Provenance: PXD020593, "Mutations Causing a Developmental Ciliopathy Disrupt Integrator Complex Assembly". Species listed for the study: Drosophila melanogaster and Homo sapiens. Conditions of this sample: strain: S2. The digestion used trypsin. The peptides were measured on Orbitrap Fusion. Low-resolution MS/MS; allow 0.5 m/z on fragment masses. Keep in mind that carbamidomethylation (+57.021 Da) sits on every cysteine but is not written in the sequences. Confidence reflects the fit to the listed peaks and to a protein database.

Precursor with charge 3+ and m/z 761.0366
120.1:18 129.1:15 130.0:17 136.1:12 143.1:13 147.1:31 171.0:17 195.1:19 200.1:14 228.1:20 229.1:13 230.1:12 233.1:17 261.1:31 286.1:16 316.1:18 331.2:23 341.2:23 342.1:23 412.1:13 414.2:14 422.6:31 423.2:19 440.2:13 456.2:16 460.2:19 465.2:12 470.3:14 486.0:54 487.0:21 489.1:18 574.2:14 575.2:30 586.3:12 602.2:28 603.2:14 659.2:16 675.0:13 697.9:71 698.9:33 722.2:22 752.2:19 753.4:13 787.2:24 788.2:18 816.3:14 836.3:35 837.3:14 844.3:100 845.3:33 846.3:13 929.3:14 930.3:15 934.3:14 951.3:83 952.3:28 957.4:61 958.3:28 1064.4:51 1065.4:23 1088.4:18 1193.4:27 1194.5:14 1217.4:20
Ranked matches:
- GHFFLGQGLMEIDNFDEAIK, confident
Chemical formula: C104H153N25O31S
Calculated mass: 2280.0885 Da
Mass error: -0.2 ppm
Matched intensity: 58%
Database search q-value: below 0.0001
Source protein: E3 ubiquitin-protein ligase CHIP (STUB1, Q9XYW6)
Species: Drosophila melanogaster
Neutral mass: 2280.088 Da
Fragment assignments: y1 at 147.1, y3 at 331.2, y4 at 460.2, y5 at 575.2, y6 at 722.2, y7 at 836.3, y8 at 951.3, y9 at 1064.4, y10 at 1193.4, b2 at 195.1, b4 at 489.1, b5 at 602.2, b6 at 659.2, b7 at 787.2, b8 at 844.3, b8 2+ at 422.6, b9 at 957.4, b10 at 1088.4, b11 at 1217.4, y1-NH3 at 130.0, y8-NH3 at 934.3, a5 at 574.2, a8 at 816.3, imm(F) at 120.1, b5 isotope at 603.2, y7 isotope at 837.3, b8 isotope at 845.3, y8 isotope at 952.3, b9 isotope at 958.3, y9 isotope at 1065.4, y10 isotope at 1194.5